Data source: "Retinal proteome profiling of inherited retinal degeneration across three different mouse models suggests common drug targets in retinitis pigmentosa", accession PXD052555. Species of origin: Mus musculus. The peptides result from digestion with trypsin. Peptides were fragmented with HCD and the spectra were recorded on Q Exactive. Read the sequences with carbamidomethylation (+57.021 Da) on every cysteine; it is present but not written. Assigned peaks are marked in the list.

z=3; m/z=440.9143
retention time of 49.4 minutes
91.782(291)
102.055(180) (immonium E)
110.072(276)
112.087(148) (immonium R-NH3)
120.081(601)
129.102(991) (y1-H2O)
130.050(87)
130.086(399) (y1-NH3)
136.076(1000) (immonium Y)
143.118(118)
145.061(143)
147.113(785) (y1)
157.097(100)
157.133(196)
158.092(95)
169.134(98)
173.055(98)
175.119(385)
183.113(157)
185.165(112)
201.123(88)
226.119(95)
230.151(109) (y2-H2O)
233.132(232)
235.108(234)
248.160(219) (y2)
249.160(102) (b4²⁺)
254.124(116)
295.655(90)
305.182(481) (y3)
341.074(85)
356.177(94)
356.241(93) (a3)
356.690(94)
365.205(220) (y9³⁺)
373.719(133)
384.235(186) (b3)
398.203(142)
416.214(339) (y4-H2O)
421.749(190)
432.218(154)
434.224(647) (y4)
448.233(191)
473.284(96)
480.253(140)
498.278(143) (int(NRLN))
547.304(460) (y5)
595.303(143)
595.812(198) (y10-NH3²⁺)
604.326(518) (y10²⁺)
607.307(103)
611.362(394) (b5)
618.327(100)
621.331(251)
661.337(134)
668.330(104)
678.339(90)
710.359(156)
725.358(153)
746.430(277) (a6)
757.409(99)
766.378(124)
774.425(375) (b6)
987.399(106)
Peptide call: LNRLNYIEGTK
Confidence in the match: very strong
Other contenders: none
Modified residues: none
Formula: C58H97N17O18
Mass error: +1.0 ppm
Explained intensity: 56%
Bond coverage: 10 of 10
Protein: Cytosolic non-specific dipeptidase (Cndp2, Q9D1A2)
Residues: 451-461
Measured neutral mass: 1319.721 Da
Stretches of unproven order: none